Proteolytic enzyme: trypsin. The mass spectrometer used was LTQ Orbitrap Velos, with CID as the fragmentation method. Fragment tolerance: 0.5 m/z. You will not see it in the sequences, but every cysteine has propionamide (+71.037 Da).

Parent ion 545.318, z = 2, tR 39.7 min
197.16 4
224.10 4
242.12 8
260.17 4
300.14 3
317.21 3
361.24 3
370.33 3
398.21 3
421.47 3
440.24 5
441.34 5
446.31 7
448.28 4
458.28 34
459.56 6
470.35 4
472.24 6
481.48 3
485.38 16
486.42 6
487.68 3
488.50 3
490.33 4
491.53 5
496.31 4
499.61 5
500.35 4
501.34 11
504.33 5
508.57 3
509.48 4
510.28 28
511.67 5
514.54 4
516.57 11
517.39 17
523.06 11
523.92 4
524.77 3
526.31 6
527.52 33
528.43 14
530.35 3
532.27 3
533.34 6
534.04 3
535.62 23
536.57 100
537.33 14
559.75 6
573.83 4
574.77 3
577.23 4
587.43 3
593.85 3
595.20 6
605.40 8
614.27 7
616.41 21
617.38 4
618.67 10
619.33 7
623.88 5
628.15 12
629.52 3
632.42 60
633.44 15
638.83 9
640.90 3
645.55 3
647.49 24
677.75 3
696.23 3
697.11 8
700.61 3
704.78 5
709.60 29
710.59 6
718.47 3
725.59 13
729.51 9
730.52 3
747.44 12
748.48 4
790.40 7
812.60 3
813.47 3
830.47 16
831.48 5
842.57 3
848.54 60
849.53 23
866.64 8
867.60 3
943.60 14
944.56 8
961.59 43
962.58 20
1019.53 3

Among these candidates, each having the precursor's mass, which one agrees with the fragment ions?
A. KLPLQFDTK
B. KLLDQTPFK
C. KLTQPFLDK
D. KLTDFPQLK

Choice D, KLTDFPQLK. Matches among the b and y ions: 9 for A, 8 for B, 8 for C and 13 for D.

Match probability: 99%
Peak assignments: 536.57: precursor-H2O++; 848.54: y7; 632.42: y5; 961.59: y8; 458.28: b4; 849.53: y7 isotope; 962.58: y8 isotope; 485.38: y4; 830.47: b7; 633.44: y5 isotope; 943.60: b8; 747.44: y6; 729.51: y6-H2O; 605.40: b5; 486.42: y4 isotope; 440.24: b4-H2O; 748.48: y6 isotope; 260.17: y2; 587.43: b5-H2O; 370.33: y3-H2O